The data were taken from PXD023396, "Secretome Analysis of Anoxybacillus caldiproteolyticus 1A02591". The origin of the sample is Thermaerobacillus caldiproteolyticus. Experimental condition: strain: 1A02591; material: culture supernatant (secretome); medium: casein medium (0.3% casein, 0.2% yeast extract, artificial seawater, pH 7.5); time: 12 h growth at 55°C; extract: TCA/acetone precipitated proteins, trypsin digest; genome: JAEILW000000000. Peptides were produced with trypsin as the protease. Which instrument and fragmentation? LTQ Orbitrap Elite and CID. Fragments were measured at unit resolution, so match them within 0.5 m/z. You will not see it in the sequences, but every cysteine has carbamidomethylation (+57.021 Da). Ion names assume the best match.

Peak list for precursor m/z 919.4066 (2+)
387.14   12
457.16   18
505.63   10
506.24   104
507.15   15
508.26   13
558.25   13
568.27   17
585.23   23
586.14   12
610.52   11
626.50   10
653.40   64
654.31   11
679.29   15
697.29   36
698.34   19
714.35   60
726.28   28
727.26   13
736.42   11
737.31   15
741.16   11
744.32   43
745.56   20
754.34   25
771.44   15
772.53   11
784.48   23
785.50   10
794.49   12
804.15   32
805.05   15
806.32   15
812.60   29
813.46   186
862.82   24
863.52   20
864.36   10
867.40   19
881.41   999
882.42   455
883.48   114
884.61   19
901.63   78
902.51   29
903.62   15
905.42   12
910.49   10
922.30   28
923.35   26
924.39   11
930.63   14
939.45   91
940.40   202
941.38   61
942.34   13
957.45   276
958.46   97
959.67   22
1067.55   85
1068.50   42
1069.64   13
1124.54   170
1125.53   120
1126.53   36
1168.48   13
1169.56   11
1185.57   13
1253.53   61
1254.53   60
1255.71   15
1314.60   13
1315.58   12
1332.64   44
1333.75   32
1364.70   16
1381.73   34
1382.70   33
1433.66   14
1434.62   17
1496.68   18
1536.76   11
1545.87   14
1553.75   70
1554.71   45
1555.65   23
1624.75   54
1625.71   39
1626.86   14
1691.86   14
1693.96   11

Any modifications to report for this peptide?
No, there is none to report.

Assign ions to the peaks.
506.24: y4 | 507.15: y4 isotope | 585.23: b6 | 653.40: y5 | 654.31: y5 isotope | 697.29: b7-NH3 | 698.34: b7-NH3 isotope | 714.35: b7 | 754.34: b8-NH3 | 784.48: y6 | 785.50: y6 isotope | 881.41: y7 | 882.42: y7 isotope | 939.45: b9-H2O | 940.40: b9-NH3 | 941.38: b9-NH3 isotope | 957.45: b9 | 958.46: b9 isotope | 1067.55: y8 | 1068.50: y8 isotope | 1124.54: y9 | 1125.53: y9 isotope | 1253.53: y10 | 1254.53: y10 isotope | 1332.64: b12 | 1333.75: b12 isotope | 1381.73: y11 | 1382.70: y11 isotope | 1553.75: y13 | 1554.71: y13 isotope | 1624.75: y14 | 1625.71: y14 isotope

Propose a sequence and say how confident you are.
  NVAGDQEGWPMFTEEK (prob. 99%)

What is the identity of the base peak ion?
Peak at m/z 881.41, assigned y7: the last 7 residues (PMFTEEK), charge 1+.

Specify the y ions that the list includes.
y4, y5, y6, y7, y8, y9, y10, y11, y13 and y14.

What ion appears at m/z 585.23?
The annotation at m/z 585.23 is b6, which stands for the first 6 residues (NVAGDQ), charge 1+.